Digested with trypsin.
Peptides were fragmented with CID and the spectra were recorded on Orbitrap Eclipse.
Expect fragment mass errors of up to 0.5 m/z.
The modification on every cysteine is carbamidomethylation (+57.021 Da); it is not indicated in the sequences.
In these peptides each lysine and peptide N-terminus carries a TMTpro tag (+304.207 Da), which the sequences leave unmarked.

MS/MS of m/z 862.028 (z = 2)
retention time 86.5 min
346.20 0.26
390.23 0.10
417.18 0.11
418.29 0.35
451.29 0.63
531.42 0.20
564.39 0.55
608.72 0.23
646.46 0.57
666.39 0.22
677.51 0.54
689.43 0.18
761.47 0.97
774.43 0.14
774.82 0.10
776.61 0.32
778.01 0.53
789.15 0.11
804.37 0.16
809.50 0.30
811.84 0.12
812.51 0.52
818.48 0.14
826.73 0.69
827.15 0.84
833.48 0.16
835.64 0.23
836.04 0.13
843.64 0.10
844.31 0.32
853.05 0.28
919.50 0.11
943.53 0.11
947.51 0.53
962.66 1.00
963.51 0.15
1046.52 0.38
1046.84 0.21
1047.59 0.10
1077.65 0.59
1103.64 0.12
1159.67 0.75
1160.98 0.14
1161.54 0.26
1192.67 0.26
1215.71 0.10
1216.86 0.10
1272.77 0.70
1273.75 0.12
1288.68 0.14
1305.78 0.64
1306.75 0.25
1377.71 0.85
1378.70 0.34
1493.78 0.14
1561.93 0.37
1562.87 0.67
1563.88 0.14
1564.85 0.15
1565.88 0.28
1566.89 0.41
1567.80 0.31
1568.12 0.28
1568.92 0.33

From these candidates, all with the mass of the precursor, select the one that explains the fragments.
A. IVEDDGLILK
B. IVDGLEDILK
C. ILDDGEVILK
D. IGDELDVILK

C. Per candidate, the matched b and y ions number 12 for A, 9 for B, 17 for C and 10 for D.

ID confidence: 99%
Peak labels:
390.23: a(1)
418.29: b(1)
451.29: y(1)
531.42: b(2)
564.39: y(2)
646.46: b(3)
677.51: y(3)
761.47: b(4)
776.61: y(4)
818.48: b(5)
853.05: p-H2O++
919.50: a(6)
947.51: b(6)
962.66: y(6)
963.51: y(6) iso1
1046.52: b(7)
1077.65: y(7)
1159.67: b(8)
1192.67: y(8)
1272.77: b(9)
1273.75: b(9) iso1
1288.68: y(9)-NH3
1305.78: y(9)
1306.75: y(9) iso1